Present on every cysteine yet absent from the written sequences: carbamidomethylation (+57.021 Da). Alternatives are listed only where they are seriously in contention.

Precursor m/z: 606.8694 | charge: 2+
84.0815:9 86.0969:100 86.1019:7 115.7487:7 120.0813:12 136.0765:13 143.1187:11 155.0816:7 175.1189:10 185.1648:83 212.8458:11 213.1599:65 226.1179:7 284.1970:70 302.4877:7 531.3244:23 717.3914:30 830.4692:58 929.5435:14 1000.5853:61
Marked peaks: 175.1189 y1 +R | 531.3244 y5 | 717.3914 y7 +AD | 830.4692 y8 +L | 929.5435 y9 +V | 1000.5853 y10 +A | 213.1599 b2 +VI | 284.1970 b3 +A | 185.1648 a2 | 86.0969 immonium L/I
Peptide candidates:
#1 VIAVLADIVGSR (very strong, 99%)
Molecular formula: C54H97N15O16
Monoisotopic mass: 1211.7238 Da
Bonds covered: 6 of 11

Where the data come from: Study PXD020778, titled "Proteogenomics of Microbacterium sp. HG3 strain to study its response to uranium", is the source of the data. The analysed material came from Microbacterium sp. Conditions of this sample: strain: HG3. Protease used: trypsin. Mass spectrometer used: Q Exactive HF.